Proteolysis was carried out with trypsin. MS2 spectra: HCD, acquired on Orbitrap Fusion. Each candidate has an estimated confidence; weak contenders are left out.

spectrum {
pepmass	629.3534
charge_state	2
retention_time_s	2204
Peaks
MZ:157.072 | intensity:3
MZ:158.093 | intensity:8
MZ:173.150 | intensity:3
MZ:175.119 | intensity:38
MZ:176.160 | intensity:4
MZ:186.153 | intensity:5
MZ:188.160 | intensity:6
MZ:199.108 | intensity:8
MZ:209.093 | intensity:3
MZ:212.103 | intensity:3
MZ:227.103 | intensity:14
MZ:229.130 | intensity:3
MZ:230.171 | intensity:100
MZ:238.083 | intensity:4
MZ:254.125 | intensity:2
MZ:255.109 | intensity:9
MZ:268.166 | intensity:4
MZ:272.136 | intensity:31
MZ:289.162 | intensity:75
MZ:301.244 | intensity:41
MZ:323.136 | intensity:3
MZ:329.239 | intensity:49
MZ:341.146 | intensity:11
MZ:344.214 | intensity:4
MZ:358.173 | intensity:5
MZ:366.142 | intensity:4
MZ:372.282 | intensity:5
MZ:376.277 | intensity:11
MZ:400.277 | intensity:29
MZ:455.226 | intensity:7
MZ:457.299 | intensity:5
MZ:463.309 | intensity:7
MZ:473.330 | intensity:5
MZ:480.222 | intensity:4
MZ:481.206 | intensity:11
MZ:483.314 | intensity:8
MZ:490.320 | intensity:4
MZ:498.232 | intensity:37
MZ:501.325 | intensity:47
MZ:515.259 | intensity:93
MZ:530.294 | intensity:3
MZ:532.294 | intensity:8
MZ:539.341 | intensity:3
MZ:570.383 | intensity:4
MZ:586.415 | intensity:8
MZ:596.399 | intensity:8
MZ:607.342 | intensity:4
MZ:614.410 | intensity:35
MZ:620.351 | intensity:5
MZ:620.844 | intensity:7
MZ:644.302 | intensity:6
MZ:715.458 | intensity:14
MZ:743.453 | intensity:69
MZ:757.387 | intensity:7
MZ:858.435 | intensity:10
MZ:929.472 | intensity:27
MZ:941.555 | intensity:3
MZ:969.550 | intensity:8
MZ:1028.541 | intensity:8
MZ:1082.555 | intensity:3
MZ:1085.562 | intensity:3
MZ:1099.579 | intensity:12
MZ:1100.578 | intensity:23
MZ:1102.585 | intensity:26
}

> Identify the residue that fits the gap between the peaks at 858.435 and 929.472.
That is a gap of 71.037, so it matches alanine (A) (residue mass 71.037).

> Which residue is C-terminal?
Residue: arginine (R).

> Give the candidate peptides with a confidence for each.
(tmt)-VATLEPENR
Confidence in the match: very high

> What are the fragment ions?
230.171 is tag ion | 515.259 is y4 | 289.162 is y2 | 743.453 is b5 | 329.239 is b1 | 501.325 is b3 | 301.244 is a1 | 175.119 is y1 | 498.232 is y4-NH3 | 614.410 is b4 | 272.136 is y2-NH3 | 400.277 is b2 | 929.472 is y8 | 227.103 is EP internal | 715.458 is a5 | 341.146 is PEN internal | 858.435 is y7 | 586.415 is a4 | 199.108 is EP-CO internal | 596.399 is b4-H2O | 969.550 is b7 | 158.093 is y1-NH3 | 483.314 is b3-H2O | 757.387 is y6 | 620.844 is p-NH3^2+ | 644.302 is y5 | 620.351 is p-H2O^2+ | 372.282 is a2 | 473.330 is a3 | 323.136 is PEN-H2O internal | 209.093 is EP-H2O internal | 941.555 is a7

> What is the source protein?
peptidylprolyl isomerase (zda, Q7K3D4), residues 313 to 321.

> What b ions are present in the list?
b1, b2, b3, b4, b5 and b7.

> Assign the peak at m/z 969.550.
You are looking at b7 at m/z 969.550, which corresponds to the first 7 residues (VATLEPE), charge 1+.